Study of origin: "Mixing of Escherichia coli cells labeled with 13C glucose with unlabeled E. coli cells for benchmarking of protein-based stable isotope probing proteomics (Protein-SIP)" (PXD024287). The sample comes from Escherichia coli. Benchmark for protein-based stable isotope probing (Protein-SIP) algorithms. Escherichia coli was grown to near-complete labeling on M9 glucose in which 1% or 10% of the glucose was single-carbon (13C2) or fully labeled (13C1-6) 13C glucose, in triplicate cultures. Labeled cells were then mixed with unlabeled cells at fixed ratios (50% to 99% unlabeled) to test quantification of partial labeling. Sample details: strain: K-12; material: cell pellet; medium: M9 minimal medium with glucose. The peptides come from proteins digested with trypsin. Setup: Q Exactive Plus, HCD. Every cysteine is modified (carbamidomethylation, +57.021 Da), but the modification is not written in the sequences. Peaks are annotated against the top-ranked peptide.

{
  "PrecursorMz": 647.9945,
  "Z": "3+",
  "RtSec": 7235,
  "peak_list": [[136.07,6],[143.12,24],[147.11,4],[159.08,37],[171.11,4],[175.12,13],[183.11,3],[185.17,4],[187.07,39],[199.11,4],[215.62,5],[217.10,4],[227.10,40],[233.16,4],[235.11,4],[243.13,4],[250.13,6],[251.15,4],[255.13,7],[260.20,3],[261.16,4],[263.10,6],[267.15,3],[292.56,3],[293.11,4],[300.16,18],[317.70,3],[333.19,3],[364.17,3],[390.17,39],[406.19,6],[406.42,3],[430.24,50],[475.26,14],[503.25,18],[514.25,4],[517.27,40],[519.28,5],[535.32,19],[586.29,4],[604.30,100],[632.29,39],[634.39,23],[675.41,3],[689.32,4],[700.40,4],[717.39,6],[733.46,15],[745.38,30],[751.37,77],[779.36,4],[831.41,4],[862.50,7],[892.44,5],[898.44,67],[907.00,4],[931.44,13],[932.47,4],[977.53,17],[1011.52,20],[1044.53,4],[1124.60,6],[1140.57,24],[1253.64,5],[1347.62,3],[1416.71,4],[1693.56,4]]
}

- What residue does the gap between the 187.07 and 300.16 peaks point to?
  The two peaks differ by 113.09; this matches leucine or isoleucine (L/I), residue mass 113.08.

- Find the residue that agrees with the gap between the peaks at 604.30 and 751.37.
  The residue matching the gap of 147.07 is phenylalanine (F), residue mass 147.07.

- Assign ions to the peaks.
  * 136.07 = imm(Y)
* 159.08 = a2+
* 175.12 = y1+
* 187.07 = b2+
* 199.11 = int PE-CO
* 215.62 = y4++
* 217.10 = int FS-H2O
* 227.10 = int PE
* 233.16 = int IF-CO
* 235.11 = int FS
* 243.13 = int IE
* 250.13 = y5-H2O++
* 261.16 = int IF
* 293.11 = int EY
* 300.16 = b3+
* 333.19 = y3+
* 390.17 = int PEY
* 406.19 = int EYI
* 430.24 = y4+
* 503.25 = int LPEY
* 517.27 = y5+
* 586.29 = y6-H2O+
* 604.30 = y6+
* 632.29 = int PEYIE
* 689.32 = b6+
* 745.38 = int PEYIEI
* 751.37 = y7+
* 898.44 = y8+
* 931.44 = b8+
* 1011.52 = y9+
* 1044.53 = b9+
* 1140.57 = y10+
* 1253.64 = y11+
* 1416.71 = y12+

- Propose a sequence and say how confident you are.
  DALPEYIEIFFSSPSAR (99%)

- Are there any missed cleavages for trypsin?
  Count: 0.

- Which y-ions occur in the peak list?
  y1, y3, y4, y5, y6, y7, y8, y9, y10, y11 and y12.

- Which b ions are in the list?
  b2, b3, b6, b8 and b9.

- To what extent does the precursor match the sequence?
  We calculate m/z 647.9913, so the error is +5.0 ppm.